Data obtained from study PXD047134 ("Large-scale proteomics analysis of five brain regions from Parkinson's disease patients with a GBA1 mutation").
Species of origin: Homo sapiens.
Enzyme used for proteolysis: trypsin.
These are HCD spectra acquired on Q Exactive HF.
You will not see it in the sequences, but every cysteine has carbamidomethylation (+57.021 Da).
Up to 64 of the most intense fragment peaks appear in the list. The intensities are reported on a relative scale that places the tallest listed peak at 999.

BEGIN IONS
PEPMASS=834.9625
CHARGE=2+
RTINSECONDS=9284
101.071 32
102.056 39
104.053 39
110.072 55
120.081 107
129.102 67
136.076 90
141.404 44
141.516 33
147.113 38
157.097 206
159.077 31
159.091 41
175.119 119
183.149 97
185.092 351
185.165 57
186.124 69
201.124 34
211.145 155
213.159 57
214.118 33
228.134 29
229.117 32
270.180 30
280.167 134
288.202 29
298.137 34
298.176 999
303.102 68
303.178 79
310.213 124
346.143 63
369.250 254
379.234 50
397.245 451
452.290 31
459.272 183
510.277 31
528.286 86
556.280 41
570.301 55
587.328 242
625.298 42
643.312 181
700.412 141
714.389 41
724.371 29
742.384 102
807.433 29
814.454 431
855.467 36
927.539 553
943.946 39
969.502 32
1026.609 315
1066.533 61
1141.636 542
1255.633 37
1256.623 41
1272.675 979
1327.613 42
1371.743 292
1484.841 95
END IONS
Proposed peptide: SPLVMDVLNIQGVQR
Confidence in the match: 0.99
Mods: none
Calculated monoisotopic mass: 1667.9029 Da
Precursor error: +4.5 ppm
Bond coverage: 12 of 14
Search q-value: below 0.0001
Source protein: Cytoplasmic dynein 1 heavy chain 1 (DYNC1H1, Q14204)
Organism: Homo sapiens
Measured neutral mass: 1667.910 Da
Peak assignments: 101.071 Q immonium, 104.053 M immonium, 157.097 a(2), 175.119 y(1), 183.149 internal-PL-CO, 185.092 b(2), 185.165 internal-LV-CO, 211.145 internal-PL, 213.159 internal-LV, 228.134 internal-LN, 270.180 a(3), 280.167 b(3)-H2O, 298.176 b(3), 303.178 y(2), 310.213 internal-PLV, 346.143 internal-VMD, 369.250 a(4), 379.234 b(4)-H2O, 397.245 b(4), 459.272 y(4), 510.277 b(5)-H2O, 528.286 b(5), 556.280 internal-PLVMD, 570.301 y(5)-NH3, 587.328 y(5), 625.298 b(6)-H2O, 643.312 b(6), 700.412 y(6), 714.389 a(7), 724.371 b(7)-H2O, 742.384 b(7), 814.454 y(7), 855.467 b(8), 927.539 y(8), 969.502 b(9), 1026.609 y(9), 1141.636 y(10), 1272.675 y(11), 1371.743 y(12), 1484.841 y(13)